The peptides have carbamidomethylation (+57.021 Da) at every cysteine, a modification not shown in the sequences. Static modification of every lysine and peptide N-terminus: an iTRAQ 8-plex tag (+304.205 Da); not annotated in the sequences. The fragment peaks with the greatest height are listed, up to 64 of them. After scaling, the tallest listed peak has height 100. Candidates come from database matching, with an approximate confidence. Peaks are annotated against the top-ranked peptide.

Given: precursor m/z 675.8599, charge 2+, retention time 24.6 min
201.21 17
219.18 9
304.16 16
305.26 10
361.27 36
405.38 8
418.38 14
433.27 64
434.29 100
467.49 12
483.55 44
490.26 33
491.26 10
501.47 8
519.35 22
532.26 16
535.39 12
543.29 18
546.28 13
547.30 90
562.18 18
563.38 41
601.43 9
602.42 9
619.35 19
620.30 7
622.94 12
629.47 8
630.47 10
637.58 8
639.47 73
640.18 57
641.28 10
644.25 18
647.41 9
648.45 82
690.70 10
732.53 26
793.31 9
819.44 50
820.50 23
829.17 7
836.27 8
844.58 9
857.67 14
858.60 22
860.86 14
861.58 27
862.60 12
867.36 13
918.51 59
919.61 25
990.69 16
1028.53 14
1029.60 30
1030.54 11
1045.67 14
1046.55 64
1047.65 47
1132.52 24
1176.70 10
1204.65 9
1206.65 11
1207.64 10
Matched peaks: y2 (304.16) | y3 (361.27) | y4 (490.26) | y7 (819.44) | y8 (918.51) | b1 (433.27) | b2 (532.26) | b4 (732.53) | b5 (861.58) | b6 (990.69) | b8 (1176.70) | b3-H2O (601.43) | b5-NH3 (844.58) | b7-H2O (1029.60) | a1 (405.38) | y5 or b3 (619.35) | y4 isotope (491.26) | y7 isotope (820.50) | b5 isotope (862.60) | y8 isotope (919.61) | b7-H2O isotope (1030.54)
Rank 1: QVSIEEGER, confident
Chemical formula: C49[13C]7H95N16[15N]O21 | Monoisotopic mass: 1349.7094 Da | Error: -3.0 ppm | Matched intensity: 33% | Cleavages seen: 7 of 8 | Observed mass: 1349.705 Da | Order not shown by the fragments: S3-I4

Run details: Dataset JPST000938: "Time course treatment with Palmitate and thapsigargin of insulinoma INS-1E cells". Species of origin: Rattus rattus. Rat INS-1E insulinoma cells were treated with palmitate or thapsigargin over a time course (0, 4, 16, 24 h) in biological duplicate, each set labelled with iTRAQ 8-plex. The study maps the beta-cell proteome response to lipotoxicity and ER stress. Sample conditions: material: INS-1E insulinoma cells; strain: INS-1E. Peptides were produced with trypsin as the protease. Recorded with CID fragmentation (instrument: LTQ Orbitrap Velos). The fragment scans are low resolution (about ±0.5 m/z).